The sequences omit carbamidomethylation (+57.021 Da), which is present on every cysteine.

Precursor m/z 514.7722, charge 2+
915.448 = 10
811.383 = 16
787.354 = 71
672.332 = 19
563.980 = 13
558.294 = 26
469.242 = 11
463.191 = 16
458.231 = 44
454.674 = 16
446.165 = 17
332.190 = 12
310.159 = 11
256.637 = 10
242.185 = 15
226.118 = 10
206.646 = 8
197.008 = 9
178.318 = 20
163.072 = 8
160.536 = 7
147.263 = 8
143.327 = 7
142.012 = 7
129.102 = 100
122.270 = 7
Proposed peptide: LKDNPENKA
P(correct): 0.99
Modified residues: none
Formula: C43H73N13O16
Calculated monoisotopic mass: 1027.5298 Da
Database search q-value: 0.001
Observed mass: 1027.530 Da
Matched peaks: 332.19: y3, 558.29: y5, 672.33: y6, 787.35: y7, 915.45: y8, 458.23: y8^2+, 242.19: b2, 811.38: b7, 469.24: int. PENK

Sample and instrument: Digestion enzyme: trypsin. For these measurements the instrument was LTQ Orbitrap Elite and fragmentation was done by HCD.